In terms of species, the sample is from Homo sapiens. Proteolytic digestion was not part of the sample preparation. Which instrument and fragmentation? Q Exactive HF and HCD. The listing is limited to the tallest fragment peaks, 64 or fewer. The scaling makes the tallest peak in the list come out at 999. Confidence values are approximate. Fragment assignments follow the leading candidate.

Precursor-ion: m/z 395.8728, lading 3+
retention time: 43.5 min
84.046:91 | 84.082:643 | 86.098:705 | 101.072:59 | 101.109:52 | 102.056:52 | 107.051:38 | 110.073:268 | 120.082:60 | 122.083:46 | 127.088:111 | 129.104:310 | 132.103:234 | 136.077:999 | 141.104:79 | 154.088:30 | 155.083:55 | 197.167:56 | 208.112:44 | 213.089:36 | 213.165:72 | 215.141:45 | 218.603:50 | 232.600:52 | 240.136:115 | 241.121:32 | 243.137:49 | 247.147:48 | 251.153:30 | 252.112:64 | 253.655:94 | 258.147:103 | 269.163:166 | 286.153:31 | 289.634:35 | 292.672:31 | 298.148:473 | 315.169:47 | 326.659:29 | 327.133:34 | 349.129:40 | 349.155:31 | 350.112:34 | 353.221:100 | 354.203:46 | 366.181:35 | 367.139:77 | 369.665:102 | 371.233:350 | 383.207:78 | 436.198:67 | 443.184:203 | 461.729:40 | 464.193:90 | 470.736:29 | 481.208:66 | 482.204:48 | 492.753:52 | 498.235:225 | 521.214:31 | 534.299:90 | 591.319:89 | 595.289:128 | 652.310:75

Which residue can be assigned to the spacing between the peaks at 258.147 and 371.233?
Taking the difference yields 113.086, in agreement with leucine or isoleucine (L/I), residue mass 113.084.

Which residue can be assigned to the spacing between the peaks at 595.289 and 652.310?
They sit 57.021 apart, and that matches glycine (G) (residue mass 57.021).

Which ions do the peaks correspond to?
immonium E-18 at 84.046, immonium K-17 at 84.082, immonium L/I at 86.098, a1 at 101.109, immonium E at 102.056, immonium H at 110.073, internal-GP-28 at 127.088, y1 at 132.103, immonium Y at 136.077, internal-GP at 155.083, internal-PD at 213.089, internal-EL-28 at 215.141, b2-18 at 240.136, b2-17 at 241.121, internal-EL at 243.137, y2-18 at 251.153, internal-NH at 252.112, b2 at 258.147, y2 at 269.163, y5-17^2+ at 289.634, y5^2+ at 298.148, y6^2+ at 326.659, internal-PDN at 327.133, b3-18 at 353.221, b3-17 at 354.203, y3-17 at 366.181, internal-DNH at 367.139, b3 at 371.233, y3 at 383.207, internal-PDNH at 464.193, y4-17 at 481.208, y4 at 498.235, b4 at 534.299, b5 at 591.319, y5 at 595.289, y6 at 652.310

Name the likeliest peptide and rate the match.
  KELYGPDNHL - 0.99

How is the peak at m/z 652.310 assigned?
The identity of the m/z 652.310 peak is y6: the last 6 residues (GPDNHL), charge 1+.

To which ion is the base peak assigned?
Identity of m/z 136.077: immonium Y - the immonium ion of tyrosine.